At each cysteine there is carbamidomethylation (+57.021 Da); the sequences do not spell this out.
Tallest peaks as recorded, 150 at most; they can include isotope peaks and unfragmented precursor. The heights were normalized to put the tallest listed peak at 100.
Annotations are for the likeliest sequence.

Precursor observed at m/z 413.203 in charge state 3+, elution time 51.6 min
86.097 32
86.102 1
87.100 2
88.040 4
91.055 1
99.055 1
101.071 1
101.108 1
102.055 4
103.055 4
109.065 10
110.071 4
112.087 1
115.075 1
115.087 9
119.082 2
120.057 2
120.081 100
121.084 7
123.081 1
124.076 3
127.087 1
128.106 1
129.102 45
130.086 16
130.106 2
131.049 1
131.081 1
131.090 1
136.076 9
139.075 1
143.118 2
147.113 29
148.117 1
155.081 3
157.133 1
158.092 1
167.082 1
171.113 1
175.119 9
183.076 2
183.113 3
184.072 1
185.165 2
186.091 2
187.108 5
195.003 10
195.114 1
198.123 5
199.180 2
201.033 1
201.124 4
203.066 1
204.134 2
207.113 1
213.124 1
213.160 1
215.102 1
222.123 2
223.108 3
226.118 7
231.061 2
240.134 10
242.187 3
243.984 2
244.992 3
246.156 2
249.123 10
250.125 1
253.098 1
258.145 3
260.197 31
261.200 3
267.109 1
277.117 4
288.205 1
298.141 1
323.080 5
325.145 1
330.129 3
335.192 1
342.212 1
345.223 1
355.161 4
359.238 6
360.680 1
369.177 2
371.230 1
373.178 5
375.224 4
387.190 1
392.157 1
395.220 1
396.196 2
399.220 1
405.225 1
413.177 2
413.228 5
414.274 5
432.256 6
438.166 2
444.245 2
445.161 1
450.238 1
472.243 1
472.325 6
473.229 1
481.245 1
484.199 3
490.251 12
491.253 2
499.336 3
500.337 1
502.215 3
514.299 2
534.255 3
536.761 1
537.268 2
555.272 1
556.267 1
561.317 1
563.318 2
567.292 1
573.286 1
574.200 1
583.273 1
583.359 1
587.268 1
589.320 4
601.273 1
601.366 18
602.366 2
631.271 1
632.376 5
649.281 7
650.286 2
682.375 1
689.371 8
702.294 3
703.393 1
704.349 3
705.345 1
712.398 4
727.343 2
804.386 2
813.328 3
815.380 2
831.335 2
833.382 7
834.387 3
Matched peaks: 147.113 = y1 +K, 260.197 = y2 +I, 375.224 = y3 +D, 490.251 = y4 +D, 589.320 = y5 +V, 704.349 = y6 +D, 833.382 = y7 +E, 481.245 = y8++ +K, 277.117 = b2 +FE, 534.255 = b4 +KE, 649.281 = b5 +D, 325.145 = b5++, 129.102 = y1-H2O, 130.086 = y1-NH3, 242.187 = y2-H2O, 472.243 = y4-H2O, 815.380 = y7-H2O, 536.761 = y9-H2O++, 631.271 = b5-H2O, 249.123 = a2, 187.108 = internal DV-CO, 203.066 = internal DD-CO, 215.102 = internal DV, 231.061 = internal DD, 240.134 = internal EK-H2O, 258.145 = internal EK, 330.129 = internal DVD, 369.177 = internal EKE-H2O, 387.190 = internal EKE, 502.215 = internal EKED, 86.097 = imm L/I, 88.040 = imm D, 101.108 = imm K, 102.055 = imm E, 120.081 = imm F, 87.100 = imm L/I 13C, 121.084 = imm F 13C, 130.106 = y1-H2O 13C, 148.117 = y1 13C, 250.125 = a2 13C, 261.200 = y2 13C, 491.253 = y4 13C, 650.286 = b5 13C, 834.387 = y7 13C
Sequences that fit:
1) FEKEDVDDIK	99%
Modifications: none
Backbone bonds with an ion: 8 of 9
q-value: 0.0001

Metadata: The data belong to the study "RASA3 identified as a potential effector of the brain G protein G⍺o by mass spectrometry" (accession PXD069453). Sample: Mus musculus. Recorded for this sample: material: whole brain lysate immunoprecipitate; treatment: anti-Gαo IP, GTPγS; dose: 100 µM nucleotide; extract: gel plug in-gel tryptic digest. Proteins were proteolysed with trypsin. MS/MS acquired on Q Exactive Plus.